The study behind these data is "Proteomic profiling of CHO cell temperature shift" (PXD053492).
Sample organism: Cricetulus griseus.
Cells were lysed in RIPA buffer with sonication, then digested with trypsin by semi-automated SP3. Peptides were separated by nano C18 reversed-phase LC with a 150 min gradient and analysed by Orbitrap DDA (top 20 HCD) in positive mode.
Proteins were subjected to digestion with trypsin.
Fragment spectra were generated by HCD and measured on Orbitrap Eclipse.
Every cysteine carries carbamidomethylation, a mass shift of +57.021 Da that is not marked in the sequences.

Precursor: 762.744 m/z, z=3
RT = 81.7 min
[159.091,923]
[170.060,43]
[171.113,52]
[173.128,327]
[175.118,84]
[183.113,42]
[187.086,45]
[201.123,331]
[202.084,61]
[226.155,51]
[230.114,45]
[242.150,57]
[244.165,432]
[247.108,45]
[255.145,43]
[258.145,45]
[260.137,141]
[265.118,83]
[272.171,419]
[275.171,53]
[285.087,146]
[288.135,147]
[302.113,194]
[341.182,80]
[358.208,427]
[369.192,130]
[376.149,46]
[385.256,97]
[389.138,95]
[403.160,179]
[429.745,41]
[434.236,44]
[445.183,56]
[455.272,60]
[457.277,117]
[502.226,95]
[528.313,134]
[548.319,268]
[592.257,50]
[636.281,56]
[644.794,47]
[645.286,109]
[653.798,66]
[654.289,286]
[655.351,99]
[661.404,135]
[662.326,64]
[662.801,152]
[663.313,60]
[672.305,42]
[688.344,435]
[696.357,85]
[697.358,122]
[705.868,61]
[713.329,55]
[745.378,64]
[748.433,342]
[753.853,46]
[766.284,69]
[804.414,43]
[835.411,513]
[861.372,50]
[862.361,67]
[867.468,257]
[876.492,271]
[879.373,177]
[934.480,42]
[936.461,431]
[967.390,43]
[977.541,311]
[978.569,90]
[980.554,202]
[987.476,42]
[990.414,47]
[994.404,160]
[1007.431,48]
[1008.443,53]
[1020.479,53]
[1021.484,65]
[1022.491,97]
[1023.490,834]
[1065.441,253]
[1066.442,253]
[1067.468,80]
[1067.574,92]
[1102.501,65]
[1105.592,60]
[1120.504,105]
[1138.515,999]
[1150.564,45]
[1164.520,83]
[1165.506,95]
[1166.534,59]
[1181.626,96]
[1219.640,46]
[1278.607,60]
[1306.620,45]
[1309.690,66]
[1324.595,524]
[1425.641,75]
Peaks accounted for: 175.118 (y1) | 272.171 (y2) | 385.256 (y3) | 548.319 (y4) | 661.404 (y5) | 748.433 (y6) | 876.492 (y7) | 977.541 (y8) | 1105.592 (y9) | 1219.640 (y10) | 171.113 (b2) | 455.272 (b4) | 867.468 (b8) | 434.236 (b8^2+) | 980.554 (b9) | 1067.574 (b10) | 1181.626 (b11) | 1309.690 (b12) | 655.351 (b12^2+) | 705.868 (b13^2+) | 255.145 (y2-NH3) | 429.745 (y7-H2O^2+) | 697.358 (b13-NH3^2+) | 804.414 (b15-H2O^2+)
First choice: GIQRPLSDISNQTQSIYIPR [very high, 99%]
Formula: C99H164N30O32
Calculated monoisotopic mass: 2285.2128 Da
Backbone bonds with an ion: 14 of 19
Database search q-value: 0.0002
Protein: V-type proton ATPase catalytic subunit A (Atp6v1a, G3H066)
Species: Cricetulus griseus
Peptide ends: one end was not made by the enzyme
Residues whose order the peaks leave open: G1-I2, Q3-R4, P5-D8